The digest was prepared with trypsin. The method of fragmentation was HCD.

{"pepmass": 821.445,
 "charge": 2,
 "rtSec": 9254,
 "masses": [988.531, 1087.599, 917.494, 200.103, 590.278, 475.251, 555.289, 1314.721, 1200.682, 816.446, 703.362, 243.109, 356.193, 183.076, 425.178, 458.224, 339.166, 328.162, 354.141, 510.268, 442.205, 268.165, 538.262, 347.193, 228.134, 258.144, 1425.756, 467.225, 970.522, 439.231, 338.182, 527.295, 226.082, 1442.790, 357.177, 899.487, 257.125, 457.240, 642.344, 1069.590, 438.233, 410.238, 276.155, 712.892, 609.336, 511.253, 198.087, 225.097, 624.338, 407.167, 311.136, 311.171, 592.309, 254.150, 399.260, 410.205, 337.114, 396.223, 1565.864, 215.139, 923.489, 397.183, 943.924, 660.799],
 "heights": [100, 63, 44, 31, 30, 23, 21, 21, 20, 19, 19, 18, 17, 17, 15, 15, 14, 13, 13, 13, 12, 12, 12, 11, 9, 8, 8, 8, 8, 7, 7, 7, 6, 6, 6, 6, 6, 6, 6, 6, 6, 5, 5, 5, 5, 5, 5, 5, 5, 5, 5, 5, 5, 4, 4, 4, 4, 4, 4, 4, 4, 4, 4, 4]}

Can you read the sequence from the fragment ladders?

Precursor at m/z 821.445 and 2+, hence neutral mass 1640.875 Da.

y ions in order from the C-terminus, measured from water plus a proton (19.018):
y2 276.155: +257.137 = a gap that fits E + K, or R + T (order open)
y3 347.193: +71.038 = A
y4 475.251: +128.058 = Q
y5 590.278: +115.027 = D
y6 703.362: +113.084 = L/I
y7 816.446: +113.084 = L/I
y8 917.494: +101.048 = T
y9 988.531: +71.037 = A
y10 1087.599: +99.068 = V
y11 1200.682: +113.083 = L/I
y12 1314.721: +114.039 = N
y13 1442.790: +128.069 = Q
From the end of the y ladder to the whole peptide (MH+): 199.09 = a gap that fits A + Q (order open)

b ions: N-terminus first, starting mass one proton (1.007):
b2 200.103: +199.096 = a gap that fits A + Q (order open)
b3 328.162: +128.059 = Q
b4 442.205: +114.043 = N
b5 555.289: +113.084 = L/I

These singly charged ions give only part of the sequence: [199.096 Da]QNLVATLLDQA[257.137 Da]. Read L as L or I.

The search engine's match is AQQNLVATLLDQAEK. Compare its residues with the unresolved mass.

Gap 199.096 -> AQ (199.096)
Gap 257.137 -> EK (257.138)
Peptide mass: 1640.873 Da (calculated).

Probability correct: 0.99
Assignments: b(2)-17 at 183.076, b(2) at 200.103, internal TL at 215.139, internal NL at 228.134, internal QN at 243.109, internal QQ at 257.125, y(2)-18 at 258.144, y(2) at 276.155, b(3)-17 at 311.136, b(3) at 328.162, y(3) at 347.193, internal QNL at 356.193, internal LDQ at 357.177, internal ATLL at 399.260, b(4)-17 at 425.178, b(4) at 442.205, y(4)-18 at 457.240, y(4)-17 at 458.224, y(4) at 475.251, a(5) at 527.295, b(5)-17 at 538.262, b(5) at 555.289, y(5) at 590.278, y(6) at 703.362, y(13)-18^2 at 712.892, y(7) at 816.446, y(8)-18 at 899.487, y(8) at 917.494, y(9)-18 at 970.522, y(9) at 988.531, y(10)-18 at 1069.590, y(10) at 1087.599, y(11) at 1200.682, y(12) at 1314.721, y(13)-17 at 1425.756, y(13) at 1442.790